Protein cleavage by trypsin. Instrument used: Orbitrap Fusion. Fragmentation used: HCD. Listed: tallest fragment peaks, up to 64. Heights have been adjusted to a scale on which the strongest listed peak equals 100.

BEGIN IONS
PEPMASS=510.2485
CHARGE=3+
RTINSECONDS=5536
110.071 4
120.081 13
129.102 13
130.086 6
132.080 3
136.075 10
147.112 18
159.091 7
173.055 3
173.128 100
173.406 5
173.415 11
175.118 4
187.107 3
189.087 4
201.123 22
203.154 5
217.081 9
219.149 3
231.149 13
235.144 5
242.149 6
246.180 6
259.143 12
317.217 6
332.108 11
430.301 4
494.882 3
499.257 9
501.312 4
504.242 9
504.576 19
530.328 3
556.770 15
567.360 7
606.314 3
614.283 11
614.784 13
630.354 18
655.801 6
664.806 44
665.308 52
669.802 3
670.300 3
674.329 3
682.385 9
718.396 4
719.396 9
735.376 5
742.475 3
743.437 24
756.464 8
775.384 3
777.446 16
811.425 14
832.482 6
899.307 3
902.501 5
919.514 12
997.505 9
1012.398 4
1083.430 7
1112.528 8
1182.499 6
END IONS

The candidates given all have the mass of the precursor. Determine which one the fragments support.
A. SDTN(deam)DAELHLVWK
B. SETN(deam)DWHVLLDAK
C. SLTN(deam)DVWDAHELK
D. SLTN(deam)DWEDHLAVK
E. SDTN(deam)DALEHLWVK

Selected: D, SLTN(deam)DWEDHLAVK. Count the b and y ions that match: 1 for A, 3 for B, 8 for C, 14 for D and 2 for E.

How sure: near certain
Identified fragments: [(110.071, "immonium H"), (129.102, "y1-H2O"), (130.086, "y1-NH3"), (147.112, "y1"), (159.091, "immonium W"), (173.128, "a2"), (189.087, "int(TN(deam)-CO)"), (201.123, "b2"), (217.081, "int(TN(deam))"), (246.180, "y2"), (317.217, "y3"), (332.108, "int(TN(deam)D)"), (430.301, "y4"), (499.257, "y8++"), (504.242, "precursor-H2O+++"), (504.576, "precursor-NH3+++"), (556.770, "y9++"), (567.360, "y5"), (614.283, "y10++"), (614.784, "y10++ iso1"), (655.801, "y11-H2O++"), (664.806, "y11++"), (665.308, "y11++ iso1"), (682.385, "y6"), (811.425, "y7"), (997.505, "y8"), (1112.528, "y9")]